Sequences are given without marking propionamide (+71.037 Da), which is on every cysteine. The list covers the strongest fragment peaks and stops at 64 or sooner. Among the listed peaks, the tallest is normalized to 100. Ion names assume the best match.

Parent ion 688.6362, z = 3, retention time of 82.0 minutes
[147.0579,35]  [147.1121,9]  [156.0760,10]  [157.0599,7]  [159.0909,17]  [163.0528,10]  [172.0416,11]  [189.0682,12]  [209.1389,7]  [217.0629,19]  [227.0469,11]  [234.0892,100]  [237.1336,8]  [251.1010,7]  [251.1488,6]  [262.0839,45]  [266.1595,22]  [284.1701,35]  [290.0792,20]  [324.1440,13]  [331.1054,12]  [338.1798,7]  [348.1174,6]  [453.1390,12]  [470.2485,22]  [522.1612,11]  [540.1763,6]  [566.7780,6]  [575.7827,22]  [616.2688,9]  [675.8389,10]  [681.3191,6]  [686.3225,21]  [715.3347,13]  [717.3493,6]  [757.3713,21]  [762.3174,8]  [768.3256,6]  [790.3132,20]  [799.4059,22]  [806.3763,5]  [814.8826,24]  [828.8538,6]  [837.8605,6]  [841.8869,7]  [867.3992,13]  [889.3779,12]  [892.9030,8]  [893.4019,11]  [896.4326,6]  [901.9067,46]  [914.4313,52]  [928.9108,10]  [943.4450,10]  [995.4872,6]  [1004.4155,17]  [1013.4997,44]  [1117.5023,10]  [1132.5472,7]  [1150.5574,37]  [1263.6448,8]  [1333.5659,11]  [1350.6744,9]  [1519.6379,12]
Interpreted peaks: y1 +K = 147.11, y2 +H = 284.17, y3 +W = 470.25, y5 +SE = 686.32, y6 +I = 799.41, y7 +D = 914.43, y8 +V = 1013.50, y9 +H = 1150.56, y9++ = 575.78, y10 +L = 1263.64, y11 +S = 1350.67, y11++ = 675.84, y12++ +Y = 757.37, y13++ +D = 814.88, y14++ +C = 901.91, b2 +SC = 262.08, y2-H2O = 266.16, y8-H2O = 995.49, y9-H2O = 1132.55, y9-H2O++ = 566.78, y13-NH3++ = 806.38, y14-H2O++ = 892.90, y14-NH3++ = 893.40, a2 = 234.09, HV-CO internal = 209.14, HV internal = 237.13, YS internal = 251.10, LH internal = 251.15, CD internal = 290.08, WH internal = 324.14, SLH internal = 338.18, CDY internal = 453.14, CDYS internal = 540.18, imm W = 159.09
ID: SCCDYSLHVDISEWHK
Confidence: very high
Modifications: only the fixed ones
Matched intensity: 68%
Bonds covered: 13 of 15
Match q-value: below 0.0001
Source protein: Dihydropyrimidinase-related protein 2 (DPYSL2, Q16555)
Residues: 131-146
Measured neutral mass: 2062.887 Da
Residues the ladder does not order: S1-C2, S12-E13
Likely interfering peptide: RAEDGSVIDYELIDQDAR/3 at m/z 689.00, with b6 = 616.27, b7 = 715.33, y6 = 717.35, b9 = 943.45

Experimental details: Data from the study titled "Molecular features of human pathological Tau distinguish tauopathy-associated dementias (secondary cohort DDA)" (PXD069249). The sample under study is from Homo sapiens. The sample: material: brain tissue, Brodmann area 39; extract: sarkosyl-insoluble fraction; clinical group: corticobasal degeneration. Protease used: trypsin. Spectra from Q Exactive HF, fragmentation method HCD.